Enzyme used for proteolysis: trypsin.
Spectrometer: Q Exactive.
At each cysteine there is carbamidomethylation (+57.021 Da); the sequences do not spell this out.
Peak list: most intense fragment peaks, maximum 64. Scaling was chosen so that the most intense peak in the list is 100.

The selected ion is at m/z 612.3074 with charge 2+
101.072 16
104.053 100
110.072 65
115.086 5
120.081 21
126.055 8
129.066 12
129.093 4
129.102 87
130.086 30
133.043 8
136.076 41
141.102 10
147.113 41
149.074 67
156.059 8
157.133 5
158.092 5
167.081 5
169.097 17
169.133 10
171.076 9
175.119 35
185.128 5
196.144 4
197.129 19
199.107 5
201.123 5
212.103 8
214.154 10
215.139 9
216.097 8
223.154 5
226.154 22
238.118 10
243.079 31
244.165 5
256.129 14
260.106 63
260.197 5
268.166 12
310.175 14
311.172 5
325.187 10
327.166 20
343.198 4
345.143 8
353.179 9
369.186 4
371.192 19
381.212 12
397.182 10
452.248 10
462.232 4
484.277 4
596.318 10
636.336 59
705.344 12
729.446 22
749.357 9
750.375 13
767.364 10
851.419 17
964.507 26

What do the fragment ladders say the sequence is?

The precursor at m/z 612.3074 with charge 2+ has a neutral mass of 1222.600 Da.

y series, read from the C-terminus, starting from water plus a proton (19.018):
y1 147.113: +128.095 = K
y2 310.175: +163.062 = Y
y3 381.212: +71.037 = A
y4 452.248: +71.036 = A
y6 636.336: +184.088 = a gap consistent with P + S
y7 750.375: +114.039 = N
y8 851.419: +101.044 = T
y9 964.507: +113.088 = L/I
The whole peptide (MH+) lies 259.10 above the last y ion, matching a gap consistent with C(+57.02) + V, or M + Q

Sequence with mass gaps: <259.10>LTN<184.088>AAYK. Leu and Ile weigh the same, so both are written L.

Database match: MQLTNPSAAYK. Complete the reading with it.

259.10 = MQ (calculated 259.099)
184.088 = PS (calculated 184.085)
The whole peptide comes to 1222.602 Da, against 1222.600 measured.

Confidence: 99%
Identified fragments: 101.072: imm. Q, 104.053: imm. M, 129.102: y1-H2O, 130.086: y1-NH3, 136.076: imm. Y, 147.113: y1, 238.118: internal-PSA-H2O, 243.079: b2-NH3, 256.129: internal-PSA, 260.106: b2, 310.175: y2, 325.187: internal-QLT-H2O, 327.166: internal-PSAA, 343.198: internal-QLT, 381.212: y3, 452.248: y4, 636.336: y6, 750.375: y7, 851.419: y8, 964.507: y9